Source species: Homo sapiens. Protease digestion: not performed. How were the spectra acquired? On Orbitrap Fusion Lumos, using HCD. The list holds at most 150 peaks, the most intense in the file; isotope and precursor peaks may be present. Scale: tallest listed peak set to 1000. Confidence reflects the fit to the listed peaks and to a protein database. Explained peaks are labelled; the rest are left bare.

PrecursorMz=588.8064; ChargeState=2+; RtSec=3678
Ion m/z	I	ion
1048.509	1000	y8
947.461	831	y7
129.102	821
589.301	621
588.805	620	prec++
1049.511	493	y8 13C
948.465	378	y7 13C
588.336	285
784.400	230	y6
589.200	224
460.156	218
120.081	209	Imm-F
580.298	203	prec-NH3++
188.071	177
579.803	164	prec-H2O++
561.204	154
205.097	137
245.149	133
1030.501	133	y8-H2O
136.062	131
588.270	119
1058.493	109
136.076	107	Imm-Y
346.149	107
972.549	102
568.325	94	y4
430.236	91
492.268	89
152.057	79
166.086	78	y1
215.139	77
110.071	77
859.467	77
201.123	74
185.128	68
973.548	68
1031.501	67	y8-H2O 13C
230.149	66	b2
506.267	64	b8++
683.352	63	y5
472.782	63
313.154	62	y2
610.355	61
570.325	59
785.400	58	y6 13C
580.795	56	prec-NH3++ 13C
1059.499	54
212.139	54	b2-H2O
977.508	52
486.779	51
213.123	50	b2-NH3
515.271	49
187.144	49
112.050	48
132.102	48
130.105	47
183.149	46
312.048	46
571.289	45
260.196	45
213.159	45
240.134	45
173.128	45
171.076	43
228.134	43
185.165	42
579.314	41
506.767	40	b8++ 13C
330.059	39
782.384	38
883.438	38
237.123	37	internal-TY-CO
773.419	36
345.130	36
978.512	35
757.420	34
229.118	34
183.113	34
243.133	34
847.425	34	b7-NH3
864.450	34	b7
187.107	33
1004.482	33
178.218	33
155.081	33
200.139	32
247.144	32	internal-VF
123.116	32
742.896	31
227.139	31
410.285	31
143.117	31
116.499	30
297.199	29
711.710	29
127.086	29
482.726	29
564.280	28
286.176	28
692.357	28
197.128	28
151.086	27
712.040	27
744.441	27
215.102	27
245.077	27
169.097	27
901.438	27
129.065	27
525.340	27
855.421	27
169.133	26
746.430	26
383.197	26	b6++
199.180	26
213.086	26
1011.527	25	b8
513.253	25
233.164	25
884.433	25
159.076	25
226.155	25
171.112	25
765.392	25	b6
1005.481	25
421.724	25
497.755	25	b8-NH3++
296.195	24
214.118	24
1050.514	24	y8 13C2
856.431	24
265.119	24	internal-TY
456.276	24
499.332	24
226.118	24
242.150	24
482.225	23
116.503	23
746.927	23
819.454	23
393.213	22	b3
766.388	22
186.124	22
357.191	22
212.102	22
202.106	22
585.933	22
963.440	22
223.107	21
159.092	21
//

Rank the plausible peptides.
* KTYTDRVFF, probability 0.99
Further peaks fit a co-eluting peptide: KAYGPKVDIW, charge 2, m/z 588.82; its peaks: 200.139: b2, 205.097: y1, 744.441: b7, 757.420: y6, 859.467: b8, 972.549: b9, 977.508: y8